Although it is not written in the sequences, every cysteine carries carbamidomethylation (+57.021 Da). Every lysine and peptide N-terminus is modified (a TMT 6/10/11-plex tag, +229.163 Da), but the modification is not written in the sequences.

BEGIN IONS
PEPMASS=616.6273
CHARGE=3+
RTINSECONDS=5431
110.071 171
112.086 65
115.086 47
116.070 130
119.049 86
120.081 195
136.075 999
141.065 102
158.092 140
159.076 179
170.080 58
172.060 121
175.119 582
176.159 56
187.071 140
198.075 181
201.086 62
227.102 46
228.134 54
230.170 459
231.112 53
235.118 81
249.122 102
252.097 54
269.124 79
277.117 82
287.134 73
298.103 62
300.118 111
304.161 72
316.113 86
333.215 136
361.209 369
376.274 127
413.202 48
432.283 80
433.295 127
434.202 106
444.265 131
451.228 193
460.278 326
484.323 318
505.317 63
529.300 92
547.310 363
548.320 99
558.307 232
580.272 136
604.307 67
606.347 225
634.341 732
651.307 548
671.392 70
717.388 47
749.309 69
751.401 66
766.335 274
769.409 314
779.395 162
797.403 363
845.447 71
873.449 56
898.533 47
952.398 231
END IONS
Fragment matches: y1 +R 175.12 | y2 +E 304.16 | y3 +F 451.23 | y4 +E 580.27 | y5 +A 651.31 | y6 +N[Deamidated] 766.34 | y8 +GE 952.40 | b1 +M 361.21 | b2 +V 460.28 | b3 +S 547.31 | b4 +S 634.34 | b5 +Y 797.40 | y1-NH3 158.09 | y2-NH3 287.13 | y3-NH3 434.20 | y6-NH3 749.31 | b3-H2O 529.30 | b5-H2O 779.40 | a1 333.22 | a2 432.28 | a4 606.35 | a5 769.41 | GE-CO internal 159.08 | GE internal 187.07 | AE internal 201.09 | EF-CO internal 249.12 | EF internal 277.12 | EN[Deamidated]A-H2O internal 298.10 | EN[Deamidated]A internal 316.11 | Imm-R-NH3 112.09 | Imm-F 120.08 | Imm-Y 136.08 | intact tag 230.17
ID: MVSSYVGEN[Deamidated]AEFER
Reliability: 99%
Other contenders: nothing close
Modified residues: deamidation on N9
Bonds covered: 12 of 13
Protein's organism: Homo sapiens
Stretches of unproven order: G7-E8

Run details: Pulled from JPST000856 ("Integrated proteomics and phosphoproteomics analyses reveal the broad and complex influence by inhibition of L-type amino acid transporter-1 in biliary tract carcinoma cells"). The origin of the sample is Homo sapiens. Conditions of this sample: strain: KKU-100; material: biliary tract cancer cells; extract: whole proteome. Enzyme used for proteolysis: trypsin. Source instrument: Q Exactive.